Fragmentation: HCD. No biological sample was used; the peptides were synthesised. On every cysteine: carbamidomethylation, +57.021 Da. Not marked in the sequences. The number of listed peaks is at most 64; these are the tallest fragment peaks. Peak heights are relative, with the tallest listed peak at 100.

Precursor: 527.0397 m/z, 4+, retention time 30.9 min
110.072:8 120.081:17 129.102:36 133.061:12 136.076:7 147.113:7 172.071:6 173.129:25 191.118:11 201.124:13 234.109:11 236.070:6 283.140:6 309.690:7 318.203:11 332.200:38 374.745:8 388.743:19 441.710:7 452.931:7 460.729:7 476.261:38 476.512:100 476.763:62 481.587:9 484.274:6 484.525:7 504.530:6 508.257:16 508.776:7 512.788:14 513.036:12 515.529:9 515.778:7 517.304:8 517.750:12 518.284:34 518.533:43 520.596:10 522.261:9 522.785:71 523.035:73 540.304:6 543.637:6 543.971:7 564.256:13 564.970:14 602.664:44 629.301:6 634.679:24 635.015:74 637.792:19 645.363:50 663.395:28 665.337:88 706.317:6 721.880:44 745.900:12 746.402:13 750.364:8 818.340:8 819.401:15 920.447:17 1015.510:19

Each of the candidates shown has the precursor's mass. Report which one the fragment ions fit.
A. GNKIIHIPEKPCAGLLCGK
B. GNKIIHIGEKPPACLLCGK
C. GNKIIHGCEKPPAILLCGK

Answer: B
A count of matched b and y ions gives 13 for A, 16 for B and 11 for C.

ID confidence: firm, 99%
Fragment assignments:
  110.072 imm(H)
  129.102 y1-H2O+
  147.113 y1+
  172.071 b2+
  283.140 b3-NH3+
  332.200 b6++
  388.743 b7++
  481.587 y13+++
  484.274 y17++++
  484.525 y17++++ iso1
  508.257 y9++
  512.788 y18++++
  513.036 y18++++ iso1
  522.785 prec-NH3++++
  523.035 prec-NH3++++ iso1
  543.637 b15+++
  543.971 b15+++ iso1
  564.970 y15+++
  602.664 y16+++
  634.679 b17+++
  645.363 y17+++
  663.395 b6+
  665.337 y12++
  721.880 y13++
  750.364 y6+
  1015.510 y9+